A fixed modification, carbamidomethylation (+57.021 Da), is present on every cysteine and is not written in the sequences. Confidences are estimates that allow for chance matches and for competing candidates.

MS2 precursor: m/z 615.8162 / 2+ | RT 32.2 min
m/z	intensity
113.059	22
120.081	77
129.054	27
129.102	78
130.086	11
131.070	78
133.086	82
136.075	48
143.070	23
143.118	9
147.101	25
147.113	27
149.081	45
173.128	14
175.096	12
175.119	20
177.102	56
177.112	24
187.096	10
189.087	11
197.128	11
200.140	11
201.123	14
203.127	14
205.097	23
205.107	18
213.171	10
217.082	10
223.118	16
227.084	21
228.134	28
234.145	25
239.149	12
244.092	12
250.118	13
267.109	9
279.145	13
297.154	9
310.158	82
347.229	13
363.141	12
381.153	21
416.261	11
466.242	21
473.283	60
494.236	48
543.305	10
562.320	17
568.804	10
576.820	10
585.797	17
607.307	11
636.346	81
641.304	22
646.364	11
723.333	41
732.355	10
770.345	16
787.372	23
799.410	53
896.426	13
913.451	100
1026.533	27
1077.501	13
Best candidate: GFINYYGLQR (prob. 99%)
Modified residues: none
Elemental formula: C58H83N15O15
Cleavages seen: 7 of 9
Taxon: Drosophila melanogaster
Order taken from the database: G1-F2, L8-Q9
Ion assignments:
113.059	22	n/a
120.081	77	imm(F)
129.054	27	n/a
129.102	78	n/a
130.086	11	n/a
131.070	78	n/a
133.086	82	n/a
136.075	48	imm(Y)
143.070	23	n/a
143.118	9	n/a
147.101	25	n/a
147.113	27	n/a
149.081	45	n/a
173.128	14	n/a
175.096	12	n/a
175.119	20	y1
177.102	56	a2
177.112	24	n/a
187.096	10	n/a
189.087	11	n/a
197.128	11	n/a
200.140	11	n/a
201.123	14	n/a
203.127	14	n/a
205.097	23	b2
205.107	18	n/a
213.171	10	n/a
217.082	10	n/a
223.118	16	n/a
227.084	21	n/a
228.134	28	n/a
234.145	25	n/a
239.149	12	n/a
244.092	12	n/a
250.118	13	n/a
267.109	9	n/a
279.145	13	n/a
297.154	9	n/a
310.158	82	n/a
347.229	13	n/a
363.141	12	n/a
381.153	21	n/a
416.261	11	y3
466.242	21	n/a
473.283	60	y4
494.236	48	n/a
543.305	10	n/a
562.320	17	n/a
568.804	10	n/a
576.820	10	n/a
585.797	17	n/a
607.307	11	precursor-NH3^2
636.346	81	y5
641.304	22	n/a
646.364	11	n/a
723.333	41	n/a
732.355	10	n/a
770.345	16	n/a
787.372	23	n/a
799.410	53	y6
896.426	13	y7-NH3
913.451	100	y7
1026.533	27	y8
1077.501	13	n/a

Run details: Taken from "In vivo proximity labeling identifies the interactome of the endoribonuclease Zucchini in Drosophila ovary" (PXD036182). The biological source of the sample is Drosophila melanogaster. Recorded for this sample: material: ovary; extract: streptavidin-enriched biotinylated peptides. Proteolytic enzyme: trypsin. Instrument: Orbitrap Eclipse, HCD.